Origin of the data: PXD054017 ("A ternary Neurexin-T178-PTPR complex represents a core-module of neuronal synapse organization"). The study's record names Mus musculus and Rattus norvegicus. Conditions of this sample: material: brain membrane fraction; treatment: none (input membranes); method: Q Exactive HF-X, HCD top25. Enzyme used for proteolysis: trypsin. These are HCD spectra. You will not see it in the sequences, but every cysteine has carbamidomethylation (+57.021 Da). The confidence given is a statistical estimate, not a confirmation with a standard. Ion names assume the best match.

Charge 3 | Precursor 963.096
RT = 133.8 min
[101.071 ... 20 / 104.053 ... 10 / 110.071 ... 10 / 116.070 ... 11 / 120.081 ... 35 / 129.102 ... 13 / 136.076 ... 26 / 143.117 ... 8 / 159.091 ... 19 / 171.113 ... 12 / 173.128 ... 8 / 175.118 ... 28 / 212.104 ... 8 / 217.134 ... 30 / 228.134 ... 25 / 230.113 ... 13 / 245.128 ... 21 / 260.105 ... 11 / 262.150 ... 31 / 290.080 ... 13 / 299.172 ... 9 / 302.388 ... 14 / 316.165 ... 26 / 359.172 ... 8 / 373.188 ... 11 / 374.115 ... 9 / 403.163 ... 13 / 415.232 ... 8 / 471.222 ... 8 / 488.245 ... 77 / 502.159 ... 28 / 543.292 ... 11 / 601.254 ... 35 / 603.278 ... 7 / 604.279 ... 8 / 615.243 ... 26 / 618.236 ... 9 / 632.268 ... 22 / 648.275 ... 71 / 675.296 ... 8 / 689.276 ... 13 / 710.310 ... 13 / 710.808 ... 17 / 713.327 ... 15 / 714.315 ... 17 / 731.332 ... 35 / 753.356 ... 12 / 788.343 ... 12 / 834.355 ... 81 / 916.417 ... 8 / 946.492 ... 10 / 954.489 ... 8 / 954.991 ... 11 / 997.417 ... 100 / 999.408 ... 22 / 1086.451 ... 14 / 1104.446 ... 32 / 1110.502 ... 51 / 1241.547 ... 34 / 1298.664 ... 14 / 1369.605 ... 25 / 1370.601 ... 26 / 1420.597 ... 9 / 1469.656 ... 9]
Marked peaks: a1 101.071 | imm M 104.053 | imm F 120.081 | imm Y 136.076 | int. AV-CO 143.117 | imm W 159.091 | int. AV 171.113 | y1 175.118 | b2-H2O 212.104 | int. PF-CO 217.134 | int. VQ 228.134 | b2 230.113 | int. PF 245.128 | int. QM 260.105 | y2 262.150 | int. CE 290.080 | int. AVQ 299.172 | int. PFA 316.165 | int. VQM 359.172 | y3-H2O 373.188 | int. EED 374.115 | int. CEL 403.163 | int. PFAV 415.232 | y4-NH3 471.222 | y4 488.245 | b4-NH3 502.159 | int. PFAVQ 543.292 | a5 604.279 | b5-NH3 615.243 | b5 632.268 | y5 648.275 | b6-H2O 713.327 | b6-NH3 714.315 | b6 731.332 | y6 834.355 | y7 997.417 | b9 1104.446 | y8 1110.502 | y9 1241.547 | y10 1369.605 | y10 13C 1370.601
Proposed sequence: QTCELVEEDPFAVQMIYWCPESR
Estimated probability: 50%
Other candidates: QTCEIVEEDPFAVQMIYWCPESR (50%)
Mass alone cannot separate the I and L versions.